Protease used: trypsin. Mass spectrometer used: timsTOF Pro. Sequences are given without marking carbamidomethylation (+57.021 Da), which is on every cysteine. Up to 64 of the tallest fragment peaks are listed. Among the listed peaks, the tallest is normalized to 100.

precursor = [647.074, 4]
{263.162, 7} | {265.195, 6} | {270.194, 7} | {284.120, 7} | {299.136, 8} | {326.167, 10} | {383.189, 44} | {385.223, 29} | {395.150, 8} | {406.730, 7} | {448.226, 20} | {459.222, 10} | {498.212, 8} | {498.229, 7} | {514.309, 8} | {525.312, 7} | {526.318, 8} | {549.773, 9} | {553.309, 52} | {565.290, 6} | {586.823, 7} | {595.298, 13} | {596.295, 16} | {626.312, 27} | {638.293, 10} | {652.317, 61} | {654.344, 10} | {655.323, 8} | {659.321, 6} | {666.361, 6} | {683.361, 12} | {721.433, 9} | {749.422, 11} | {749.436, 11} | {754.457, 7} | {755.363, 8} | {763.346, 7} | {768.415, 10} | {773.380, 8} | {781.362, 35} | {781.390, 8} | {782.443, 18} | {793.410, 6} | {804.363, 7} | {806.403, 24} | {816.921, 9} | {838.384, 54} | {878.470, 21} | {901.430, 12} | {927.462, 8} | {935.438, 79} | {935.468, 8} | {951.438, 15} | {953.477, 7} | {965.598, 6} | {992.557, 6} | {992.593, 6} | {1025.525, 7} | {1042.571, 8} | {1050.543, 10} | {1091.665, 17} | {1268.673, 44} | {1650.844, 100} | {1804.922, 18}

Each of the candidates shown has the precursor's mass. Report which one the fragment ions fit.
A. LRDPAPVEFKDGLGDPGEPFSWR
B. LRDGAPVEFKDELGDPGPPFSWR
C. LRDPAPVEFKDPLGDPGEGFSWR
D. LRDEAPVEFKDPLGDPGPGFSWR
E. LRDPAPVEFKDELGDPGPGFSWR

C fits best.

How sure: almost certain, 99%
Annotated peaks: [(270.194, "b2"), (383.189, "int DPLG"), (385.223, "b3"), (448.226, "y3"), (459.222, "y8-18^2"), (525.312, "a5"), (553.309, "b5"), (595.298, "y4"), (626.312, "b11-17^2"), (652.317, "y5"), (659.321, "y12^2"), (683.361, "b12^2"), (721.433, "a7"), (749.436, "b7"), (763.346, "y6-18"), (768.415, "b14^2"), (781.362, "y6"), (816.921, "b15-18^2"), (838.384, "y7"), (878.470, "b8"), (935.438, "y8"), (1025.525, "b9"), (1268.673, "b11"), (1650.844, "b15"), (1804.922, "b17")]